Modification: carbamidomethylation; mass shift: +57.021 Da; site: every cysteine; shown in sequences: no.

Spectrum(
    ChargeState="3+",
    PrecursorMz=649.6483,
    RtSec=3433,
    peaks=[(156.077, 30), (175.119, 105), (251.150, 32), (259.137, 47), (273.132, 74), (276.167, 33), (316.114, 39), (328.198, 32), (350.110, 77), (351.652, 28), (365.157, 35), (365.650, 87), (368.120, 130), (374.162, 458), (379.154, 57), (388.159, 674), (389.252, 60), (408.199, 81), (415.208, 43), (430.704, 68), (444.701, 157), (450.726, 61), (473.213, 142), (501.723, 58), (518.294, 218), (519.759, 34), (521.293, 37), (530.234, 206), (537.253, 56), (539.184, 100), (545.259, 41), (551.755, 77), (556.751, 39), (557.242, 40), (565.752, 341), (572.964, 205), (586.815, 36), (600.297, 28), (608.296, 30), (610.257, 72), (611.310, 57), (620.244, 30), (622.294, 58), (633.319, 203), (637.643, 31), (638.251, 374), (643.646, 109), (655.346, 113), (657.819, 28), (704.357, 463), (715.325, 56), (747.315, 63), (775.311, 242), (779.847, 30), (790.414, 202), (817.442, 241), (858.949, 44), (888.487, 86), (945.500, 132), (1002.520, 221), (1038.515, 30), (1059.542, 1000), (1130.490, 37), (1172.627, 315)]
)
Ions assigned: 175.119 (y1 +R); 276.167 (y2 +T); 389.252 (y3 +L); 518.294 (y4 +E); 633.319 (y5 +D); 704.357 (y6 +A); 817.442 (y7 +L); 945.500 (y9 +GA); 1002.520 (y10 +G); 1059.542 (y11 +G); 1172.627 (y12 +L); 586.815 (y12++); 655.346 (y13++ +H); 790.414 (y16++ +GNV); 858.949 (y17++ +H); 572.964 (y17+++); 611.310 (y18+++ +D); 368.120 (b3 +DDH); 539.184 (b5 +GN); 638.251 (b6 +V); 775.311 (b7 +H); 388.159 (b7++); 444.701 (b8++ +L); 473.213 (b9++ +G); 501.723 (b10++ +G); 530.234 (b11++ +G); 1130.490 (b12 +A); 565.752 (b12++); 622.294 (b13++ +L); 657.819 (b14++ +A); 715.325 (b15++ +D); 779.847 (b16++ +E); 259.137 (y2-NH3); 350.110 (b3-H2O); 620.244 (b6-H2O); 379.154 (b7-H2O++); 556.751 (b12-H2O++); 557.242 (b12-NH3++); 610.257 (a6); 747.315 (a7); 643.646 (parent-H2O+++); 251.150 (int(HL)); 316.114 (int(ADE)); 408.199 (int(HGNV))
Best candidate: DDHGNVHLGGGALADELTR
Conf.: 99%
Other contenders: none found
Mods: none
Elemental formula: C80H127N27O30
Bonds covered: 17 of 18
Order not shown by the fragments: G4-N5

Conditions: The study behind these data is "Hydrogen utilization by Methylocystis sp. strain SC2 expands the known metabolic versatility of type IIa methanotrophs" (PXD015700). The sample was taken from Methylocystis hydrogenophila. Cell pellets lysed by sonication in 2% sodium deoxycholate with TCEP at 95 °C, alkylated with iodoacetamide, digested with LysC and trypsin, SDC removed with TFA, C18 desalted; label-free LC-MS/MS on Q Exactive. Sample conditions: strain: SC2; material: cells. The digest was prepared with trypsin. Note that the instrument was Q Exactive.